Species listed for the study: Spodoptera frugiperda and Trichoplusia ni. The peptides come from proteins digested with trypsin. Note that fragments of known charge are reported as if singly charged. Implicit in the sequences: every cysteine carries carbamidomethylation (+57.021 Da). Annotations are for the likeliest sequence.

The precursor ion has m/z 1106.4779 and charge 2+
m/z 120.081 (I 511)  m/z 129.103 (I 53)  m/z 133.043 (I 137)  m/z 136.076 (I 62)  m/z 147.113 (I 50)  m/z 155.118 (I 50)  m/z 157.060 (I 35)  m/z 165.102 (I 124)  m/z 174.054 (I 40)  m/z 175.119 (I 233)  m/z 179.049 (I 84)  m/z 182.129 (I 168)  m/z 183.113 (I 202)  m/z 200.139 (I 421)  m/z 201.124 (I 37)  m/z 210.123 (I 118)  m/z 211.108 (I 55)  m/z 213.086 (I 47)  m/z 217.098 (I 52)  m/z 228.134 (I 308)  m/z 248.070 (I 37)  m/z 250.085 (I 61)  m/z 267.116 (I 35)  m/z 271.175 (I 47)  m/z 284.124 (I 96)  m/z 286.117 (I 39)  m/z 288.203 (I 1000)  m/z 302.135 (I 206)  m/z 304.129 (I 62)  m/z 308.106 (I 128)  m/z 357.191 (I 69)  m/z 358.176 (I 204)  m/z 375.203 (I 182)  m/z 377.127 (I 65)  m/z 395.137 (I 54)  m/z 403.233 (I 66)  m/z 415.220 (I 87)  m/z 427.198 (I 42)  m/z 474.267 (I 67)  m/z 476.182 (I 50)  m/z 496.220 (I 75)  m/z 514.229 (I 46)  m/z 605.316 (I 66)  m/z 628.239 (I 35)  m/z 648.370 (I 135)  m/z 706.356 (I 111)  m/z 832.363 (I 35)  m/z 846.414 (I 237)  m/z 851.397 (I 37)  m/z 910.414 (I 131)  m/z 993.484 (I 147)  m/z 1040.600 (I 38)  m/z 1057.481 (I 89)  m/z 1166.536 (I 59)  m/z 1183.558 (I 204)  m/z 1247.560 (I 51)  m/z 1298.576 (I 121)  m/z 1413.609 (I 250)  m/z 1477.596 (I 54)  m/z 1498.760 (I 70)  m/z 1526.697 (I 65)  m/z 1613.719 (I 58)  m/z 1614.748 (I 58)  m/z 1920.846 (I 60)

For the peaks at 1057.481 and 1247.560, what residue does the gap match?
That is a gap of 190.079, so it matches tryptophan (W) with oxidation to kynurenine (residue mass 190.074).

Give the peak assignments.
175.119 y1, 288.203 y2, 403.233 y3, 474.267 y4, 706.356 y6, 910.414 y8, 1057.481 y9, 1247.560 y10, 1477.596 y12, 228.134 b2, 375.203 b3, 271.175 y2-NH3, 846.414 y8-CH4SO, 993.484 y9-CH4SO, 1183.558 y10-CH4SO, 1298.576 y11-CH4SO, 1413.609 y12-CH4SO, 1526.697 y13-CH4SO, 1613.719 y14-CH4SO, 210.123 b2-H2O, 211.108 b2-NH3, 357.191 b3-H2O, 358.176 b3-NH3, 832.363 b7-H2O, 200.139 a2, 183.113 internal SI-H2O, 201.124 internal SI, 248.070 internal CS, 308.106 internal FC, 377.127 internal FCS-H2O, 395.137 internal FCS, 476.182 internal CSID, 120.081 immonium F, 133.043 immonium C(cam)

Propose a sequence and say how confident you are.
{"QVFCSIDDW[Trp->Kynurenin]FGM[Oxidation]TMADIR": "probable, 90%"}

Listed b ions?
b2 and b3.

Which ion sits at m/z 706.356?
You are looking at y6 at m/z 706.356, which corresponds to the last 6 residues (TMADIR), charge 1+.

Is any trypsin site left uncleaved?
No site was missed.